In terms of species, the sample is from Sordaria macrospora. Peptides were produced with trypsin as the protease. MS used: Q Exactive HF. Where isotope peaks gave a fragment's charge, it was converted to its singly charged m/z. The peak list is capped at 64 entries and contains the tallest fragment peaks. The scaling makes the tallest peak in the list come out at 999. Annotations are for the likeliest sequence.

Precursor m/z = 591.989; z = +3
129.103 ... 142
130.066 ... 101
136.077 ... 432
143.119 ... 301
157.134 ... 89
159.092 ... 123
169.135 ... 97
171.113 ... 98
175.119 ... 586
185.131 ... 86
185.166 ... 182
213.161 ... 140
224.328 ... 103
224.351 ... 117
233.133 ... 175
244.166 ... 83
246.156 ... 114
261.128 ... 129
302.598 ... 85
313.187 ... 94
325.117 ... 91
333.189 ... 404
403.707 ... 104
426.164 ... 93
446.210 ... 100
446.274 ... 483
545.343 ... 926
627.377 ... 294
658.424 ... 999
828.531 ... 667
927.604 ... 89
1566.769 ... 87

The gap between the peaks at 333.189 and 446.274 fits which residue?
The step is 113.085; leucine or isoleucine (L/I) has residue mass 113.084 and matches it.

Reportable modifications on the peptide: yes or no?
Yes, the following: oxidation on M1.

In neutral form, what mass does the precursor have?
By the relation M = (m/z − 1.00728) × 3, M is 1772.945 Da.

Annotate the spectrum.
175.119 y1 +R, 246.156 y2 +A, 333.189 y3 +S, 446.274 y4 +I, 545.343 y5 +V, 658.424 y6 +L, 828.531 y8 +GI, 927.604 y9 +V, 261.128 b2 +M(+15.99)I, 446.210 b5 +GGA, 233.133 a2, 143.119 internal IG-CO, 171.113 internal IG, 185.166 internal LV-CO, 213.161 internal LV

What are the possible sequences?
M(+15.99)IGGASQADVGILVISAR
Posterior probability: 99%

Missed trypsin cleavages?
Zero.

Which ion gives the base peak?
The identity of the m/z 658.424 peak is y6: the last 6 residues (LVISAR), charge 1+.

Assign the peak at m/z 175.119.
You are looking at y1 at m/z 175.119, which corresponds to the last residue (R), charge 1+.

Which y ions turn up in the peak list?
y1, y2, y3, y4, y5, y6, y8 and y9.